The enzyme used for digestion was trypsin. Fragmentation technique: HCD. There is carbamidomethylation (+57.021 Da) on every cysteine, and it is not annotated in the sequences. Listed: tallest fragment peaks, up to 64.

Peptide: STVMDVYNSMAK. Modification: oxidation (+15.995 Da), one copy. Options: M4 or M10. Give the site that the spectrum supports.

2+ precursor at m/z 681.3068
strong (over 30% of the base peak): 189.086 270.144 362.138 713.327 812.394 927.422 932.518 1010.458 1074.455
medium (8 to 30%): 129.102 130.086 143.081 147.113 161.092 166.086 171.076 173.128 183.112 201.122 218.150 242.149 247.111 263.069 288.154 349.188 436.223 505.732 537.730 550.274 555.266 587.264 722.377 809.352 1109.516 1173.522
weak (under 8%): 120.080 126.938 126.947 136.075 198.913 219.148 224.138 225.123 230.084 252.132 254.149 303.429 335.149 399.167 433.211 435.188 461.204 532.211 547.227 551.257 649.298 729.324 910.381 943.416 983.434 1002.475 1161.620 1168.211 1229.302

The modification sits at M4, so the peptide is STVM(ox)DVYNSMAK. M4, not M10, is consistent with y6 at 713.327, y7 at 812.394 and y8 at 927.422.

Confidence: very high, 99%
Peak annotations: y1 (147.113), y2 (218.150), y3 (349.188), y4 (436.223), y6 (713.327), y7 (812.394), y8 (927.422), y9 (1074.455), y9++ (537.730), y10 (1173.522), y10++ (587.264), b2 (189.086), b3 (288.154), b4 (435.188), y1-H2O (129.102), y1-NH3 (130.086), y2-NH3 (201.122), y8-NH3 (910.381), y9-CH4SO (1010.458), y9-CH4SO++ (505.732), y10-CH4SO++ (555.266), b2-H2O (171.076), b3-H2O (270.144), b5-H2O (532.211), a2 (161.092), int(VM(ox)) (247.111), int(M(ox)D) (263.069), int(VM(ox)D) (362.138), int(VM(ox)DV) (461.204), imm. Y (136.075)